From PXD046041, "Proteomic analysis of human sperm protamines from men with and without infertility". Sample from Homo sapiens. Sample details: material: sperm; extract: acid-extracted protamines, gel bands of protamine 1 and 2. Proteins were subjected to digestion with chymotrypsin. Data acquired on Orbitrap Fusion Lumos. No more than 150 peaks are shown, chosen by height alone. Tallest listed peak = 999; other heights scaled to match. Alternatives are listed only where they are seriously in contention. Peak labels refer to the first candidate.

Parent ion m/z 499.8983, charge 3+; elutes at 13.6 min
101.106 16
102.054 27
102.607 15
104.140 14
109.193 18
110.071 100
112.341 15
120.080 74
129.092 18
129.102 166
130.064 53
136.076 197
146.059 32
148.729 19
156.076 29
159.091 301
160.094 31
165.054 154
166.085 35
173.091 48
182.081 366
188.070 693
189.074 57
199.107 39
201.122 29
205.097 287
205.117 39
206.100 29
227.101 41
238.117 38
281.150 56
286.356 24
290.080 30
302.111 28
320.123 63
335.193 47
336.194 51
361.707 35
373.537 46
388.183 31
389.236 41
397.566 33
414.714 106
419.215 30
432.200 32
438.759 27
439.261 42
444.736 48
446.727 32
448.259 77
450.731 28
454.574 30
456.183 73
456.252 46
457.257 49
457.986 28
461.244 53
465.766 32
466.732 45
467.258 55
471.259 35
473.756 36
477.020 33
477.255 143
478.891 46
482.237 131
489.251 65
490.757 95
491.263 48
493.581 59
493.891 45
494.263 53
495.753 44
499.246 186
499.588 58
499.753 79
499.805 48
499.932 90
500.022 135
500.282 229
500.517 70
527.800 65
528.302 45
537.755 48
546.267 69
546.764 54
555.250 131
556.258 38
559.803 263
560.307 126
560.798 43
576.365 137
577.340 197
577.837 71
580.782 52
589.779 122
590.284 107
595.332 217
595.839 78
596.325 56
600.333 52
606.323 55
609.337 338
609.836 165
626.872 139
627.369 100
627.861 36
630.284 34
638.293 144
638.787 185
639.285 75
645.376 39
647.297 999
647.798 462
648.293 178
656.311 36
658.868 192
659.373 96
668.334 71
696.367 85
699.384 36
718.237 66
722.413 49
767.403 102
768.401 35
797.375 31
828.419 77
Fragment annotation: 205.097 y1, 320.123 y2, 576.365 b4, 482.237 b7^2, 546.267 b8^2, 589.779 b9^2, 647.297 b10^2, 302.111 y2-H2O, 537.755 b8-NH3^2, 580.782 b9-H2O^2, 638.293 b10-H2O^2, 638.787 b10-NH3^2, 493.891 precursor-H2O^3, 718.237 internal PEC[Carboxymethyl]QSD, 101.106 immonium K, 102.054 immonium E, 136.076 immonium Y, 159.091 immonium W, 160.094 immonium W 13C, 206.100 y1 13C, 546.764 b8^2 13C, 590.284 b9^2 13C, 639.285 b10-NH3^2 13C, 647.798 b10^2 13C
Top hit: RYKKPEC[Carboxymethyl]QSDW
Reliability: 0.99
PTMs: carboxymethylation on C7; Chemical formula: C65H96N18O21S; Calculated mass: 1496.6718 Da; Mass error: +0.8 ppm; Intensity explained: 31%; Cleavages seen: 5 of 10; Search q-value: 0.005; Taxon: Homo sapiens; Observed mass: 1496.673 Da; Residues the ladder does not order: R1-K4, P5-C7